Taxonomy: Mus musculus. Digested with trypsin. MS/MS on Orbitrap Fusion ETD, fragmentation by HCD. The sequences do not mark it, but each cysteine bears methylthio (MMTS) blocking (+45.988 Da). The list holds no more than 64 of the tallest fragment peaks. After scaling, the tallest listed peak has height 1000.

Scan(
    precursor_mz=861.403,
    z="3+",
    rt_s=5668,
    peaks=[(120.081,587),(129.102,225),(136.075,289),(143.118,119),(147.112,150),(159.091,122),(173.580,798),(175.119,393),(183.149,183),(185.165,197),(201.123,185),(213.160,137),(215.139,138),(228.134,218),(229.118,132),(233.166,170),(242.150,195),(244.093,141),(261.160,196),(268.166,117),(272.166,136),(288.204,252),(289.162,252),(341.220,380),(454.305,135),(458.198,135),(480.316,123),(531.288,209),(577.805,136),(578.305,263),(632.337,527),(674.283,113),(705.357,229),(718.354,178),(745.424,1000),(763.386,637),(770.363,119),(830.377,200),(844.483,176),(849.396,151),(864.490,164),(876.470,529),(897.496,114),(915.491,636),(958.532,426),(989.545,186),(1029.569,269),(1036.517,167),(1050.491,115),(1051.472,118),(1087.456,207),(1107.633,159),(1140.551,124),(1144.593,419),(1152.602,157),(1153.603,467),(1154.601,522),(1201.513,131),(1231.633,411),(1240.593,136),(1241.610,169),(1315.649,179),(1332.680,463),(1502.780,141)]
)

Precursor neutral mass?
In daltons, 2581.187, from (m/z − 1.00728) × 3.

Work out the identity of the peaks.
y1 175.12; y2 288.20; y4 531.29; y5 632.34; y6 745.42; y7 844.48; y8 958.53; y9 1029.57; y10 1144.59; y11 1231.63; y12 1332.68; y14 1502.78; b2 228.13; b6 674.28; y12-NH3 1315.65; int. AGI 242.15; int. VAGI 341.22

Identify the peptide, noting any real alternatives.
1. LNEDMACSVAGITSDANVLTNELR (confidence 0.99)

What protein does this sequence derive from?
Proteasome subunit alpha type-4 (Psma4, Q9R1P0), residues 68 to 91.